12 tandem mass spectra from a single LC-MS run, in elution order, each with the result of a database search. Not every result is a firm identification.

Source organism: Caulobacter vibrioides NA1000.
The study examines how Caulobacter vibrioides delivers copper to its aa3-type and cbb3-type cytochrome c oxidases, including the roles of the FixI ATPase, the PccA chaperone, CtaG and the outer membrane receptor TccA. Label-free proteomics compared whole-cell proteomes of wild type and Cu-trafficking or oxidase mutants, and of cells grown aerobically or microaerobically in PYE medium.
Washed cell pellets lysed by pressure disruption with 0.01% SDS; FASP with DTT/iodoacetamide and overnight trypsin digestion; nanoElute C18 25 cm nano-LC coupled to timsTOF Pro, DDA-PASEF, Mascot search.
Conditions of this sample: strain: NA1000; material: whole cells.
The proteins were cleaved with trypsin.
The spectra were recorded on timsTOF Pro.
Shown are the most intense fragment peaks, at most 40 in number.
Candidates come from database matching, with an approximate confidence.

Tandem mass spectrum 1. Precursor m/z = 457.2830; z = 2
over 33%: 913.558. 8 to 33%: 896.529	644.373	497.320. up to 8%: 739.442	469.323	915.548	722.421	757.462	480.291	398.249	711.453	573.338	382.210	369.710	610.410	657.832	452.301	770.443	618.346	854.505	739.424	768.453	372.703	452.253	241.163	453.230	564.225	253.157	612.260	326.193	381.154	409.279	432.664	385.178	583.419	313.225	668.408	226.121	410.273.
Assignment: RLAGVIER (very high, 99%)
Calculated monoisotopic mass: 912.5505 Da
Matched intensity: 72%
Protein match: Adenylosuccinate lyase (CCNA_02572, A0A0H3CCG5)
Location: 329-336
Neutral mass: 912.551 Da
Order not fixed by the main ion series: none
Fragment ions: parent 913.558 | y6 644.373 | b5 497.320 | b7 739.442 | a5 469.323 | b7-NH3 722.421 | y7 757.462 | b5-NH3 480.291 | b4 398.249 | a7 711.453 | y5 573.338 | b6 610.410

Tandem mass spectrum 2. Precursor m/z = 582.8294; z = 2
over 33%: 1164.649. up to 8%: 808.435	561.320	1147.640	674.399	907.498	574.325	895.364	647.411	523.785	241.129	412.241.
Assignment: TRVAFVTGGTR (high, 90%)
Calculated monoisotopic mass: 1163.6411 Da
Matched intensity: 91%
Protein match: Acetoacetyl-CoA reductase (CCNA_00545, A0A0H3C629)
Location: 2-12
Neutral mass: 1163.644 Da
Order not fixed by the main ion series: T1-R2, A4-V6, T7-R11
Fragment ions: parent 1164.649 | y8 808.435 | b6 674.399 | y9 907.498 | parent-NH3(2+) 574.325 | y10-NH3(2+) 523.785 | b2-NH3 241.129

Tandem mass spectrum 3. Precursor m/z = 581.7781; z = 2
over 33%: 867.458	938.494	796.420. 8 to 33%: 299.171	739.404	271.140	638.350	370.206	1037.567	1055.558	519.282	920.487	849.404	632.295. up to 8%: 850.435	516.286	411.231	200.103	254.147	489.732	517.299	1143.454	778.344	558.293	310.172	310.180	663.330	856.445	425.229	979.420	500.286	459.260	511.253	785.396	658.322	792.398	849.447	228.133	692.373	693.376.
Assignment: LAEADM[Oxidation]AGVNR (high, 90%)
Calculated monoisotopic mass: 1161.5448 Da
Matched intensity: 5%
Protein match: Octaprenyl diphosphate synthase (CCNA_02198, A0A0H3C986)
Location: 21-31
Neutral mass: 1161.542 Da
Order not fixed by the main ion series: L1-E3, A7-R11
Fragment ions: y8 849.404 | y5 516.286 | y7 778.344 | y6 663.330

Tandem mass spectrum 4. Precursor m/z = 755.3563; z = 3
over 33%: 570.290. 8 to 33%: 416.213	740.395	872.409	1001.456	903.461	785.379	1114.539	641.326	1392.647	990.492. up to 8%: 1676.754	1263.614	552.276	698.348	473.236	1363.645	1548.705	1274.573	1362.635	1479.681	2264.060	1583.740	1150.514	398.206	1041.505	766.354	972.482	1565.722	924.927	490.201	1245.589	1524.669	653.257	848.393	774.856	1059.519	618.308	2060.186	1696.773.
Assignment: KDTAPQVYSC[Carbamidomethyl]LESSQPGPDGK (very high, 99%)
Calculated monoisotopic mass: 2263.0427 Da
Matched intensity: 87%
Protein match: Uncharacterized protein (CCNA_00398, A0A0H3C6R0)
Location: 96-116
Neutral mass: 2263.047 Da
Order not fixed by the main ion series: K1-A4, P5-Q6, P18-K21
Fragment ions: y6 570.290 | b4 416.213 | b7 740.395 | y9 872.409 | y10 1001.456 | b8 903.461 | y8 785.379 | y11 1114.539 | b6 641.326 | b12 1392.647 | b9 990.492 | b15-H2O 1676.754 | b11 1263.614 | y6-H2O 552.276 | y7 698.348 | y5 473.236 | b14-H2O 1548.705 | y12 1274.573 | b13 1479.681 | parent 2264.060 | b10 1150.514 | b4-H2O 398.206 | b9-H2O 972.482 | b17(2+) 924.927 | int SC[Carbamidomethyl]LE 490.201 | b11-H2O 1245.589 | y14 1524.669 | b14-H2O(2+) 774.856

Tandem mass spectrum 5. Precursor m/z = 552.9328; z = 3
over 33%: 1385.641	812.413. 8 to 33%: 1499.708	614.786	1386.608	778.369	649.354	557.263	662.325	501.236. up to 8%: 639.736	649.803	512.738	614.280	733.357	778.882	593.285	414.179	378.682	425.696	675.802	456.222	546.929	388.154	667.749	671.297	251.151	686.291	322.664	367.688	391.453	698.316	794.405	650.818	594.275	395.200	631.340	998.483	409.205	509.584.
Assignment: TGISANDWYDKTTGK (very high, 99%)
Calculated monoisotopic mass: 1655.7791 Da
Matched intensity: 49%
Protein match: Alkaline phosphatase (CCNA_02545, A0A0H3CCE1)
Location: 87-101
Neutral mass: 1655.777 Da
Order not fixed by the main ion series: G2-I3, D10-K15
Fragment ions: y12 1385.641 | y7 812.413 | y14(2+) 778.369 | y6 649.354 | y9(2+) 557.263 | y11(2+) 649.803 | y10(2+) 614.280 | parent-H2O(3+) 546.929 | y7-H2O 794.405 | y6-H2O 631.340 | y8 998.483

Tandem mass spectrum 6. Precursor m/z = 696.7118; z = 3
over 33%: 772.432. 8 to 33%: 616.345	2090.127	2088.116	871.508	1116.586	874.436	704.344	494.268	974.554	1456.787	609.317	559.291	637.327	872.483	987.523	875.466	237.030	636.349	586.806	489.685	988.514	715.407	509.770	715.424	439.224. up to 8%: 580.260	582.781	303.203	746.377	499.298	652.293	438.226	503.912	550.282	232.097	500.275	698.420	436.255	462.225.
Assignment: RPYTQGLGLETVGVTPDKR with an M+1 precursor (high, 90%)
Calculated monoisotopic mass: 2086.1171 Da
Matched intensity: 32%
Neutral mass: 2087.114 Da (M+1 peak)
Order not fixed by the main ion series: R1-L7, G8-T11, T15-R19
Fragment ions: y7 772.432 | y5 616.345 | y8 871.508 | y12(2+) 636.349 | y6 715.407 | y8(2+) 436.255

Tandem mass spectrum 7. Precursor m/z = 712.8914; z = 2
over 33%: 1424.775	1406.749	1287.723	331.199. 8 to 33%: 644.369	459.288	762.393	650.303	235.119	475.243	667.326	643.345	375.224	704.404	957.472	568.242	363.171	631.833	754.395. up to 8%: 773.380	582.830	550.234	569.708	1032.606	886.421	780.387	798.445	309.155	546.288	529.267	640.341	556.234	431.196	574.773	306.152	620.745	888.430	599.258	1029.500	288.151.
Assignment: HPADFVLWKPSK (very high, 99%)
Calculated monoisotopic mass: 1423.7612 Da
Matched intensity: 54%
Protein match: Cysteine--tRNA ligase (cysS, B8GZS3)
Location: 179-190
Neutral mass: 1423.768 Da
Order not fixed by the main ion series: D4-F5, L7-W8, P10-K12
Fragment ions: parent 1424.775 | y11 1287.723 | y3 331.199 | y11(2+) 644.369 | y4 459.288 | b7-H2O 762.393 | b2 235.119 | b6 667.326 | int PADFVL 643.345 | b5 568.242 | b5-H2O 550.234 | int PADF 431.196 | b3 306.152 | b3-H2O 288.151

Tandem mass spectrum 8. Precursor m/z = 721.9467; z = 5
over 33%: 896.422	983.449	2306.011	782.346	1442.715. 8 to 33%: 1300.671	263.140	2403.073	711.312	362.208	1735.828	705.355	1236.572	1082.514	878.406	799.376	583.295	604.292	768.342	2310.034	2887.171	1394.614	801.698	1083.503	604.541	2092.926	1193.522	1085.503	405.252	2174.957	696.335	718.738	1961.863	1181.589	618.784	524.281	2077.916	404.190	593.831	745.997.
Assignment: MPGPEQAAPQADPHAGHHMHHAPPPIPTDHAAER (low, 60%); alternatively anything else (low, 40%)
Neutral mass: 3604.697 Da
Fragment ions: y8 896.422 | b22 2306.011 | b8 782.346 | y12 1300.671 | b23 2403.073 | b7 711.312 | y8-H2O 878.406 | y7 799.376 | y5 583.295 | b23(3+) 801.698 | b12 1193.522 | int PPPI 405.252
Likely co-fragmented peptide: YVVVDYDTSGGLR (2+), giving b2 263.140 | b3 362.208 | y7 705.355 | y9 983.449 | y10 1082.514

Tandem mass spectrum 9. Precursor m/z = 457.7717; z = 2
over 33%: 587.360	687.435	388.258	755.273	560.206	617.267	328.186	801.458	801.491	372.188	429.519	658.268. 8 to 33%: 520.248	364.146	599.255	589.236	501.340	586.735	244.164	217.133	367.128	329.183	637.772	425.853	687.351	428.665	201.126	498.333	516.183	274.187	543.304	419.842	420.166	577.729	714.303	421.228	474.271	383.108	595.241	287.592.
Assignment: IDVIMVPK (very high, 99%)
Calculated monoisotopic mass: 913.5307 Da
Matched intensity: 20%
Protein match: Citrate lyase beta subunit (CCNA_03094, A0A0H3CAR4)
Location: 120-127
Neutral mass: 913.529 Da
Order not fixed by the main ion series: D2-V3, M5-V6, P7-K8
Fragment ions: y5 587.360 | b3 328.186 | y7 801.458 | y2 244.164 | a2 201.126 | y4 474.271

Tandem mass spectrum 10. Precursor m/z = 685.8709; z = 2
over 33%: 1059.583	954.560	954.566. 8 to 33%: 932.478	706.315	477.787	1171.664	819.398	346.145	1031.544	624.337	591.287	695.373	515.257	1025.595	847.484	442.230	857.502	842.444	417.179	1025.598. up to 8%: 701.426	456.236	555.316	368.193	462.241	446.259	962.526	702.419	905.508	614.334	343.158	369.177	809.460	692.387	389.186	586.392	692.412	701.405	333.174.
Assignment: VDMAPGVDALAALK (high, 90%)
Calculated monoisotopic mass: 1369.7275 Da
Matched intensity: 25%
Protein match: NAD(FAD)-utilizing dehydrogenase (CCNA_01545, A0A0H3C7P9)
Location: 254-267
Neutral mass: 1369.727 Da
Order not fixed by the main ion series: V1-M3, G6-V7, A9-K14
Fragment ions: y10 954.560 | y10(2+) 477.787 | b3 346.145 | y9 857.502 | b4 417.179 | y11 1025.598 | y7 701.426 | int PGVD 369.177 | a4 389.186 | y6 586.392

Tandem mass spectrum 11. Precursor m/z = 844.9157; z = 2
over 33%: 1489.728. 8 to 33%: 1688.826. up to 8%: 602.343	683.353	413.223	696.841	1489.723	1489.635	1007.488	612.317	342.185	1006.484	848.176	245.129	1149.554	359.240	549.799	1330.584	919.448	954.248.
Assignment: AQPPFAASAMDGWAIR (high, 90%)
Calculated monoisotopic mass: 1687.8141 Da
Matched intensity: 95%
Protein match: Molybdopterin molybdenumtransferase (CCNA_03315, A0A0H3CCZ0)
Location: 52-67
Neutral mass: 1687.817 Da
Order not fixed by the main ion series: A1-Q2, P4-A6, A9-D11, G12-W13, A14-R16
Fragment ions: y14 1489.728 | parent 1688.826 | y5 602.343 | b7 683.353 | int PPFA 413.223 | y13(2+) 696.841 | y9 M+1 1007.488 | b6 612.317 | int PPF 342.185 | y9 1006.484 | int PF 245.129 | y3 359.240 | b13 1330.584 | y8 919.448

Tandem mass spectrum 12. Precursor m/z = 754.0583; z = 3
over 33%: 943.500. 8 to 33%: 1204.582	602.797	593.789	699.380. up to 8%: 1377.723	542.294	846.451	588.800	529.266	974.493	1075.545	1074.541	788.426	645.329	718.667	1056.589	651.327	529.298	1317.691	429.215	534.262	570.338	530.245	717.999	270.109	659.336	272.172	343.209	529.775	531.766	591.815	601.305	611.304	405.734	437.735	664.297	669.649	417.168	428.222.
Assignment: KDGQIFVGETEIPFENLAPR (very high, 99%)
Calculated monoisotopic mass: 2259.1535 Da
Matched intensity: 76%
Protein match: TolR protein (tolR, A0A0H3CEM6)
Location: 82-101
Neutral mass: 2259.153 Da
Order not fixed by the main ion series: K1-Q4, F6-V7, G8-E9, N16-L17, P19-R20
Fragment ions: y8 943.500 | b11 1204.582 | b11(2+) 602.797 | b11-H2O(2+) 593.789 | y6 699.380 | b5 542.294 | y7 846.451 | b10-H2O(2+) 529.266 | b9 974.493 | b10 1075.545 | b7 788.426 | y9 1056.589 | b12 1317.691 | b4 429.215 | y5 570.338 | b12(2+) 659.336 | y2 272.172 | y3 343.209